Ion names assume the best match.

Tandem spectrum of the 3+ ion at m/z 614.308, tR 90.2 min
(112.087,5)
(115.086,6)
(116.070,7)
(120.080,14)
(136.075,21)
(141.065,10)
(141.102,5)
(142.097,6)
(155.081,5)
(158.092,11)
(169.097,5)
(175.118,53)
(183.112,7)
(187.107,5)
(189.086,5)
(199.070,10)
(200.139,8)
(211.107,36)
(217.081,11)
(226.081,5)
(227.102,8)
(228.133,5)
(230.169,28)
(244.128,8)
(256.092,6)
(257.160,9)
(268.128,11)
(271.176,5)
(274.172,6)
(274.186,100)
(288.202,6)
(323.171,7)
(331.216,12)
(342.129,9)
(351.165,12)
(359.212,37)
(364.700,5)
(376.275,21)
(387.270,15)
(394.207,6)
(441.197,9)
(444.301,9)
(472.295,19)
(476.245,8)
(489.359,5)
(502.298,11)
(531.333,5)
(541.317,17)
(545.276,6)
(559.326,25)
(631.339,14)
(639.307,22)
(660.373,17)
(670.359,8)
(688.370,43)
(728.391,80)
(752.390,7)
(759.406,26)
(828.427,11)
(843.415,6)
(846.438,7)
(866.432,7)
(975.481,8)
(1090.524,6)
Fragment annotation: 175.118 y_1; 274.186 y_2; 476.245 y_4; 639.307 y_5; 752.390 y_6; 866.432 y_7; 359.212 b_1; 472.295 b_2; 559.326 b_3; 688.370 b_4; 759.406 b_5; 846.438 b_6; 975.481 b_7; 158.092 y_1-NH3; 257.160 y_2-NH3; 541.317 b_3-H2O; 670.359 b_4-H2O; 828.427 b_6-H2O; 331.216 a_1; 444.301 a_2; 531.333 a_3; 660.373 a_4; 189.086 internal SE-CO; 199.070 internal SE-H2O; 200.139 internal NI-CO; 217.081 internal SE; 228.133 internal NI; 112.087 Imm-R-NH3; 136.075 Imm-Y; 230.169 whole tag
Putative IDs:
1. [TMT6plex]-EISEASENIYSDVR (secure, 99%)
Elemental formula: C75[13C]4H126N19[15N]O30
Share of listed intensity explained: 60%
Bonds covered: 12 of 13
From protein: Protein ELYS (AHCTF1, Q8WYP5)
Residues: 1781-1794
Protein's organism: Homo sapiens

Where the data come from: The sample was sourced from Homo sapiens. Sample conditions: strain: KKU-213; material: biliary tract cancer cells; extract: whole proteome. The proteins underwent trypsin digestion. Instrument | Q Exactive.